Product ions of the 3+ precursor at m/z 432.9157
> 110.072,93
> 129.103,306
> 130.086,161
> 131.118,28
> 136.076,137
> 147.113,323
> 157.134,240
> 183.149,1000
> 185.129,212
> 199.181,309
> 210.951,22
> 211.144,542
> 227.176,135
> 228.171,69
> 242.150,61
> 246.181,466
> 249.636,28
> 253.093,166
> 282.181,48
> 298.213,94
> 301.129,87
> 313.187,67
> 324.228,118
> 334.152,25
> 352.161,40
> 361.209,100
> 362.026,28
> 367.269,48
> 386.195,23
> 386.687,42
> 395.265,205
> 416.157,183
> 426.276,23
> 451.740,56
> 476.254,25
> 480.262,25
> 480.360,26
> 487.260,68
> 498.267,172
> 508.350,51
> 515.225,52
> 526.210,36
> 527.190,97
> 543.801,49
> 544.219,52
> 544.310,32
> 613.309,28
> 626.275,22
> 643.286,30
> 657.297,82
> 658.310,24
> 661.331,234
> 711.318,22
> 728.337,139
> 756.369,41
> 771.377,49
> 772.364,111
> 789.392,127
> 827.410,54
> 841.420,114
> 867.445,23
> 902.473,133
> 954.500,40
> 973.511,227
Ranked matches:
- PLIALQYHDVK (0.99)
Precursor error: +1.2 ppm
Backbone bonds with an ion: 9 of 10
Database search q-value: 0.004
Specificity: one end was not made by the enzyme
Residues whose order the peaks leave open: P1-L2
Annotated peaks:
110.072: Imm-H
129.103: y1-H2O
130.086: y1-NH3
136.076: Imm-Y
147.113: y1
157.134: int IA-CO
183.149: a2
185.129: int IA
199.181: int LI-CO
211.144: b2
227.176: int LI
228.171: y2-H2O
242.150: int LQ
246.181: y2
249.636: y4^2+
253.093: int HD
298.213: int LIA
301.129: int YH
313.187: int ALQ
324.228: b3
352.161: int HDV
361.209: y3
367.269: a4
386.195: y6-H2O^2+
386.687: y6-NH3^2+
395.265: b4
416.157: int YHD
451.740: y7^2+
476.254: int ALQY
487.260: y8^2+
498.267: y4
508.350: b5
515.225: int YHDV
543.801: y9^2+
544.219: int QYHD
661.331: y5
771.377: y6-H2O
772.364: y6-NH3
789.392: y6
902.473: y7
973.511: y8

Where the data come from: Sample details: organism: Medusavirus; material: purified virus particles; extract: whole virion proteins, tryptic digest; genome: AP018495. Proteolytic enzyme: trypsin. Spectra from Q Exactive Plus.